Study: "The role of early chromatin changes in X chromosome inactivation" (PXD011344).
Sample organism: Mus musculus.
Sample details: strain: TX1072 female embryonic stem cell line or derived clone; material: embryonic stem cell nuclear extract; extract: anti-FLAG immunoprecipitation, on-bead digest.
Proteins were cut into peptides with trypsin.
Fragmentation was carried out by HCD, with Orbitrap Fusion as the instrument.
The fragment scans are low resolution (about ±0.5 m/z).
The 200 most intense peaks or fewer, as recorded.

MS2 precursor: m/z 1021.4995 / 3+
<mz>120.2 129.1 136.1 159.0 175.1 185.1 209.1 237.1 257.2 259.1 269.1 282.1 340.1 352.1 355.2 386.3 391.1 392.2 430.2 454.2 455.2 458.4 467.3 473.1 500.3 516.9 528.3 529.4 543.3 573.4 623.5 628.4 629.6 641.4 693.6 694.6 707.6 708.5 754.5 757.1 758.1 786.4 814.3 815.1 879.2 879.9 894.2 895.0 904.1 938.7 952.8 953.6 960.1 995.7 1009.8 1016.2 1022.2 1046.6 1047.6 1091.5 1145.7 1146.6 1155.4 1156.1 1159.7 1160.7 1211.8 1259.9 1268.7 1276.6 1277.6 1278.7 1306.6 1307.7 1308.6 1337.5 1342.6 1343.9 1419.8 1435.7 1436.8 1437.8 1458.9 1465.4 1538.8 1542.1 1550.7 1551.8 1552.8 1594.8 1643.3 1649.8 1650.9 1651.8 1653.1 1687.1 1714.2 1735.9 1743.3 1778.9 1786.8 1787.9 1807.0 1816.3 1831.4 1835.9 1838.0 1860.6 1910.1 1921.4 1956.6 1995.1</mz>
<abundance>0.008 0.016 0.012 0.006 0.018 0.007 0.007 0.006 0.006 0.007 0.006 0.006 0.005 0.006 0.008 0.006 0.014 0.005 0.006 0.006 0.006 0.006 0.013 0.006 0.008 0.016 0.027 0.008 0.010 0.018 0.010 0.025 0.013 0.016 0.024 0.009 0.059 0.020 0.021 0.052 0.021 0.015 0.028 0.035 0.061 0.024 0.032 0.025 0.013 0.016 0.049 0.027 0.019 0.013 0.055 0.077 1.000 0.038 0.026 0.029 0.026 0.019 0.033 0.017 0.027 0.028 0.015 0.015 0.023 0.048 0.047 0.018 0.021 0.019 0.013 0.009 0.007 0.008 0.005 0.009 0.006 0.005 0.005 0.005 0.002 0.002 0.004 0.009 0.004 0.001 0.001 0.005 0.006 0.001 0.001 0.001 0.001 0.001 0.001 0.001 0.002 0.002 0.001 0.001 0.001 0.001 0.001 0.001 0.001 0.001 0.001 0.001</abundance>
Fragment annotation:
mz,ion
120.2,F immonium
136.1,Y immonium
175.1,y1
391.1,y3
467.3,b8++
516.9,b9++
528.3,y4
529.4,y4 iso1
543.3,b14+++
573.4,b10++
641.4,y5
707.6,b12++
754.5,y6
757.1,b13++
786.4,b7
814.3,b14++
879.2,b15++
894.2,y14++
952.8,b16++
1016.2,y16++
1046.6,y8
1047.6,y8 iso1
1145.7,b10
1146.6,b10 iso1
1155.4,b19++
1159.7,y9
1211.8,b20++
1276.6,b11
1277.6,b11 iso1
1550.7,y12
1649.8,y13
1650.9,y13 iso1
1786.8,y14
1787.9,y14 iso1
Leading candidate: SQNRNGEFVLMHVDEFIYELLHSER
Confidence: almost certain
Not ruled out: none close
Mods: none | Formula: C135H204N38O42S | Calculated monoisotopic mass: 3061.4716 Da | Bond coverage: 16 of 24 | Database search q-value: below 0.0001 | Residues whose order the peaks leave open: S1-E7, Y18-E19, S23-E24